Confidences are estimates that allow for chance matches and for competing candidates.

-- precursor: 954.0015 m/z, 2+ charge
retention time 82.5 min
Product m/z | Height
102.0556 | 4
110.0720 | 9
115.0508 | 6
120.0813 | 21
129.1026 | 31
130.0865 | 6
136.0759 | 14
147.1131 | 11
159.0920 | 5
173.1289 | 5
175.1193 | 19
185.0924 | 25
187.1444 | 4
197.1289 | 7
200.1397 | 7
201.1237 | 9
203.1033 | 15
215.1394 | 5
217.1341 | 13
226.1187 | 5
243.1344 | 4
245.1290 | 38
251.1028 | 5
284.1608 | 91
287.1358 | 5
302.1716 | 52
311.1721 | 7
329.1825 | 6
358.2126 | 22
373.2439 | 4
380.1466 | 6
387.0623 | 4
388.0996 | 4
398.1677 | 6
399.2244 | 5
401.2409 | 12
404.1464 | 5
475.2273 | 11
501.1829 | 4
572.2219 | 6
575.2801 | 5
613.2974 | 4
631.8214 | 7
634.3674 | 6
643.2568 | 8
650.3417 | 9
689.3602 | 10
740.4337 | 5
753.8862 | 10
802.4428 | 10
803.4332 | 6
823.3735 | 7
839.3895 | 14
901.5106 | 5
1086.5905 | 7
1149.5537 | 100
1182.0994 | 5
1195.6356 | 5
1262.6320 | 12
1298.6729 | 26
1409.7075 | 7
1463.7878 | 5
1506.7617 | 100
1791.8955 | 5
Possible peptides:
* TTVVPFLPVNPEYSSTR (confident)
Molecular formula: C87H135N21O27 | Precursor error: +2.5 ppm | Intensity explained: 71% | From protein: ARF GTPase-activating protein GIT2 (GIT2, Q14161) | Neutral mass: 1905.988 Da | Stretches of unproven order: P8-N10, P11-E12, Y13-T16
Peak labels:
102.0556,E immonium
120.0813,F immonium
136.0759,Y immonium
173.1289,int(TV-CO)
175.1193,y1+
185.0924,b2-H2O+
197.1289,int(VP)
201.1237,int(TV)
203.1033,b2+
217.1341,int(PF-CO)
245.1290,int(PF)
251.1028,int(YS)
284.1608,b3-H2O+
302.1716,b3+
311.1721,int(PVN)
358.2126,int(PFL)
373.2439,a4+
380.1466,int(EYS)
401.2409,b4+
575.2801,y10++
613.2974,y5+
631.8214,y11++
740.4337,b7-H2O+
753.8862,y13++
839.3895,y7+
1149.5537,y10+
1262.6320,y11+
1409.7075,y12+
1506.7617,y13+

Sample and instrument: The sample was prepared from Homo sapiens. The sample: material: bladder tissue; method: LC-MS/MS, Q Exactive HF. Fragmentation method: HCD.